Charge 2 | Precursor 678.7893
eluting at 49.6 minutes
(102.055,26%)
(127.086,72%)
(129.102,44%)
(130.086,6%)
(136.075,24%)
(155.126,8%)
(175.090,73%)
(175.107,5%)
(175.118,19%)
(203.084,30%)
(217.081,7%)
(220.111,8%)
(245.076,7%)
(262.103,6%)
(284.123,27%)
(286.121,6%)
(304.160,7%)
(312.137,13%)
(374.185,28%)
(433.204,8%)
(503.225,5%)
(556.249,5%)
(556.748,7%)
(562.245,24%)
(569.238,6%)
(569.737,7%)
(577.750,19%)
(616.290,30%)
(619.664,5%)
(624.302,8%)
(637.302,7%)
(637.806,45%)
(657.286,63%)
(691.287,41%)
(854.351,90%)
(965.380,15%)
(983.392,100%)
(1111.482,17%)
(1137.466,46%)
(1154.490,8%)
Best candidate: [+43.0058]-AMKEYEEEER (likely) or AMK[+43.0058]EYEEEER (unlikely)
Species: Homo sapiens
Fragment assignments (top candidate): 175.118 y1; 304.160 y2; 433.204 y3; 562.245 y4; 691.287 y5; 854.351 y6; 983.392 y7; 1111.482 y8; 556.249 y8^2; 374.185 b3; 503.225 b4; 965.380 y7-H2O; 102.055 imm. E; 136.075 imm. Y

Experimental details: Sample: Homo sapiens. Sample details: material: cells; strain: 143B.TK- and its rho0 derivative (mixed); method: SILAC labelling, Q Exactive; silac mix: rho0 cells versus parental 143B.TK- cells; fraction: pH 3. Cleaved with trypsin. Fragmentation = HCD.